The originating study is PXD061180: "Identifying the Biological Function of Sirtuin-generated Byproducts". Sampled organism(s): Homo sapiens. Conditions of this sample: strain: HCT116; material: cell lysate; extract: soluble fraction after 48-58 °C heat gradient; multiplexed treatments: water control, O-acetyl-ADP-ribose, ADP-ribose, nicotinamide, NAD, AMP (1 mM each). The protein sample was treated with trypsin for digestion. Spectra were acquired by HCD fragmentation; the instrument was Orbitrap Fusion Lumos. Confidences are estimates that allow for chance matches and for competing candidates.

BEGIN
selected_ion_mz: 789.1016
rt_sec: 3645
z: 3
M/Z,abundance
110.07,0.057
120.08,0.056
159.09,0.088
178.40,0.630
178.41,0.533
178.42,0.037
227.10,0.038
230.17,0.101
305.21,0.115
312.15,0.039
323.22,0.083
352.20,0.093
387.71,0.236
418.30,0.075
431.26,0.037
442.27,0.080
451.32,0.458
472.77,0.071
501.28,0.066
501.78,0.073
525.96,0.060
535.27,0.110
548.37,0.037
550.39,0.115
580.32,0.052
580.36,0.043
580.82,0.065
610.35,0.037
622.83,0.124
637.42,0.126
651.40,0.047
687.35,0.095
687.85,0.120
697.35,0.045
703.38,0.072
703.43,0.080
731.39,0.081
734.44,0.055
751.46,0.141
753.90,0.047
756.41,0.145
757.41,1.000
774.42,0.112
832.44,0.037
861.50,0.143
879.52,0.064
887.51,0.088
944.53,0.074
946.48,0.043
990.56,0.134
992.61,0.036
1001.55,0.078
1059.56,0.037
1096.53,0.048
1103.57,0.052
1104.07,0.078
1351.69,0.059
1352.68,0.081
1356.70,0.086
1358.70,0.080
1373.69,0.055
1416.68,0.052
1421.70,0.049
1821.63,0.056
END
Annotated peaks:
  451.32 y1
  550.39 y2
  637.42 y3
  751.46 y4
  879.52 y5
  992.61 y6
  442.27 b1
  703.38 b3
  352.20 b3^2+
  774.42 b4
  387.71 b4^2+
  887.51 b5
  944.53 b6
  472.77 b6^2+
  1001.55 b7
  501.28 b7^2+
  622.83 b9^2+
  1373.69 b10
  687.35 b10^2+
  734.44 y4-NH3
  431.26 y5-H2O^2+
  731.39 y11-NH3^2+
  756.41 b4-H2O
  110.07 Imm-H
  120.08 Imm-F
  159.09 Imm-W
  305.21 cleaved tag
  501.78 b7^2+ 13C
  687.85 b10^2+ 13C
Candidate peptides:
1. [TMTpro]-HFNALGGWGELQNSVK[TMTpro] - firm
Mods: a TMTpro tag on the N-terminus and a TMTpro tag on K16
Molecular formula: C95[13C]14H167N25[15N]4O29
Cleavages seen: 13 of 15
From protein: Leukotriene A-4 hydrolase (LTA4H, P09960)
Observed mass: 2364.283 Da